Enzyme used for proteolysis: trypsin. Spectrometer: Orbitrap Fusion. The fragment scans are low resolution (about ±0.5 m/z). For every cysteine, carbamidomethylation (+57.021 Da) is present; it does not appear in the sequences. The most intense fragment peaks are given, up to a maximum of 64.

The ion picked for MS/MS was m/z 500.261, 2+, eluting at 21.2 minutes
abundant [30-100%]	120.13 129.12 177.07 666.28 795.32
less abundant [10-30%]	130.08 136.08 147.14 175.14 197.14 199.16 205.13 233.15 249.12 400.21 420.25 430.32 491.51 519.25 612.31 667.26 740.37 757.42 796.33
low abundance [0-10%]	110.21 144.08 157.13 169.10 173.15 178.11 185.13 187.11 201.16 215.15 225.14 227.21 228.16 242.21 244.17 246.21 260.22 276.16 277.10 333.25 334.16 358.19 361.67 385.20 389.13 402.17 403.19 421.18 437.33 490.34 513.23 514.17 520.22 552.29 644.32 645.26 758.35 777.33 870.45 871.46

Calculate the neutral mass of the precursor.
Taking the proton mass 1.00728 off the m/z and then multiplying by 2 gives 998.507 Da.

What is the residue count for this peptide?
Its length is 9 residues.

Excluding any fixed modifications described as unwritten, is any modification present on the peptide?
Modifications to report: none.

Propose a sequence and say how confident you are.
GFEFVSSVK
Probability correct: 0.99
Other contenders: -

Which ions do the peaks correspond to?
177.07: a2 | 120.13: Imm-F | 129.12: y1-H2O | 795.32: y7 | 666.28: y6 | 420.25: y4 | 205.13: b2 | 519.25: y5 | 147.14: y1 | 491.51: p-H2O^2 | 796.33: y7+i | 333.25: y3 | 777.33: y7-H2O | 421.18: y4+i | 187.11: b2-H2O | 246.21: y2 | 260.22: y5^2 | 403.19: y4-NH3 | 520.22: y5+i | 402.17: y4-H2O | 552.29: a5

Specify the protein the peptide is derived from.
RNA helicase (Rs1, Q7JQN4, Drosophila melanogaster), residues 48 to 56.

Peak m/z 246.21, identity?
m/z 246.21 is identified as y2, representing the last 2 residues (VK), charge 1+.

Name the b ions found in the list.
b2.